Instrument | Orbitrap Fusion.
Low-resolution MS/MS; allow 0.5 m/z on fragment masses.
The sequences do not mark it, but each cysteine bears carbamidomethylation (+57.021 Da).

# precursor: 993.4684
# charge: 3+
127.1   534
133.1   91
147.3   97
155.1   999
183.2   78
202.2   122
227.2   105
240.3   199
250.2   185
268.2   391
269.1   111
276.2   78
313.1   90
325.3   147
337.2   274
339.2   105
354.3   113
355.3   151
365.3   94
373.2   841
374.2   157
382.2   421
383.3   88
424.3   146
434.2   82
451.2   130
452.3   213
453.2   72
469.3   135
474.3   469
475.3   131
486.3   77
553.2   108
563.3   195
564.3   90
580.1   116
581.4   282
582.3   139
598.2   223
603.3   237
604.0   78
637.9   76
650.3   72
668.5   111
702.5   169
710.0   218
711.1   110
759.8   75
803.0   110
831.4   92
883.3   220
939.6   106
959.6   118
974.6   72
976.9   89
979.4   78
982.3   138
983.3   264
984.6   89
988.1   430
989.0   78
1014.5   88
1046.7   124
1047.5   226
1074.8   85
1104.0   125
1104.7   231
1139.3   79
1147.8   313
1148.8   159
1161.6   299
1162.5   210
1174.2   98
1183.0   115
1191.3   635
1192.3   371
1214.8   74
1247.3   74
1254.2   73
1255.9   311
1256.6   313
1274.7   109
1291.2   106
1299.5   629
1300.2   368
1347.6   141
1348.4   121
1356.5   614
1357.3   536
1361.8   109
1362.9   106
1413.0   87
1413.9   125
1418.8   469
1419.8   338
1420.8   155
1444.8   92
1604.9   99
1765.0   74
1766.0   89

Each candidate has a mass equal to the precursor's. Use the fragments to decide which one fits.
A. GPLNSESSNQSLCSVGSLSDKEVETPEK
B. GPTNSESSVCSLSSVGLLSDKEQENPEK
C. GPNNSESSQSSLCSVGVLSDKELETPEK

A, peptide GPLNSESSNQSLCSVGSLSDKEVETPEK. Matched b and y ions stand at 39 for A, 6 for B and 13 for C.

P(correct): 99%
Peak labels:
  276.2 y2
  373.2 y3
  474.3 y4
  603.3 y5
  702.5 y6
  831.4 y7
  959.6 y8
  1161.6 y10
  1274.7 y11
  637.9 y11^2
  1361.8 y12
  1418.8 y13
  710.0 y13^2
  1604.9 y15
  803.0 y15^2
  1765.0 y16
  883.3 y16^2
  939.6 y17^2
  983.3 y18^2
  1104.0 y20^2
  1147.8 y21^2
  1191.3 y22^2
  1255.9 y23^2
  1299.5 y24^2
  1356.5 y25^2
  1413.0 y26^2
  155.1 b2
  268.2 b3
  382.2 b4
  469.3 b5
  598.2 b6
  1014.5 b10
  1074.8 b21^2
  355.3 y3-H2O
  1256.6 y11-H2O
  250.2 b3-H2O
  365.3 b4-NH3
  451.2 b5-H2O
  452.3 b5-NH3
  127.1 a2
  240.3 a3
  354.3 a4
  374.2 y3 iso1
  383.3 b4 iso1
  453.2 b5-NH3 iso1
  475.3 y4 iso1
  1162.5 y10 iso1
  1362.9 y12 iso1
  1419.8 y13 iso1
  1766.0 y16 iso1